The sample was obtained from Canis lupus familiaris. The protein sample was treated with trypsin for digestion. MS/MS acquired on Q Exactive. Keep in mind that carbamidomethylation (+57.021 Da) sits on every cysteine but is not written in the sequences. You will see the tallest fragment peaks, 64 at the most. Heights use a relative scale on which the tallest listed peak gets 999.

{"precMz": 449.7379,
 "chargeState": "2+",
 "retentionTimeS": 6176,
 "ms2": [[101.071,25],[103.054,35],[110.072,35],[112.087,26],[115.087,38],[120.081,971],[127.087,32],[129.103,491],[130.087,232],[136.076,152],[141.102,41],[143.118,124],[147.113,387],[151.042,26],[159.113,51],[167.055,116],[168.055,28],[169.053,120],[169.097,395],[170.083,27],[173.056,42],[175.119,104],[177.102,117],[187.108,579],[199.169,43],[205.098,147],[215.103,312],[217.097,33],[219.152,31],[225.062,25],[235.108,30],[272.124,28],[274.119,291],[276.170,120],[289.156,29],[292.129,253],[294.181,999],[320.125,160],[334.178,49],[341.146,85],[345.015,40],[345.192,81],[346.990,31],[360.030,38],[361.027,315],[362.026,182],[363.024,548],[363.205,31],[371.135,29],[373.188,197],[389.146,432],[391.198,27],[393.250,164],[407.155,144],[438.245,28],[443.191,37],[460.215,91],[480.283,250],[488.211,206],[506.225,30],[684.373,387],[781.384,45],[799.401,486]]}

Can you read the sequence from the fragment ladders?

For precursor m/z 449.7379 and charge 2+: neutral mass 897.461 Da.

Starting from water plus a proton (19.018), the y series reads from the C-terminus:
y1 147.113: +128.095 = K
y2 294.181: +147.068 = F
y3 393.250: +99.069 = V
y4 480.283: +87.033 = S
y6 684.373: +204.090 = a gap (could be F + G, in either order)
y7 799.401: +115.028 = a mass that would fit D
Delta mass, final y ion to intact peptide (MH+): 99.07 = V

b ions: N-terminus first, starting mass one proton (1.007):
b2 215.103: +214.096 = a gap (could be D + V, in either order)
b3 272.124: +57.021 = G
b5 506.225: +234.101 = a gap (could be A + Y, or F + S, or H + P, in either order)
Interval from the last b ion to the full peptide (MH+ less H2O): 374.23 = a gap that this step does not resolve

Across the two ladders, b 272.124 to the complement of y 480.283: 147.07 = F

Together the steps give V[gap 115.028]GFSVFK, with each open stretch written as its mass.

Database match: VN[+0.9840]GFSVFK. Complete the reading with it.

115.028 = N[+0.9840] (calculated 115.027)
The whole peptide comes to 897.460 Da, against 897.461 measured.

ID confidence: almost certain
Assigned peaks:
y2 294.181
immonium F 120.081
a2 187.108
y1-H2O 129.103
y7 799.401
y1 147.113
y6 684.373
b2 215.103
internal GFS-H2O 274.119
internal GFS 292.129
y4 480.283
y1-NH3 130.087
b5-H2O 488.211
y3 393.250
internal N[+0.9840]GF 320.125
internal GF 205.098
internal N[+0.9840]GFS 407.155
y2-H2O 276.170
internal GF-CO 177.102
y6-NH3 2+ 334.178
y7-H2O 781.384
internal N[+0.9840]G 173.056
internal FS-H2O 217.097
b5 506.225
internal FS 235.108
b3 272.124
y7-H2O 2+ 391.198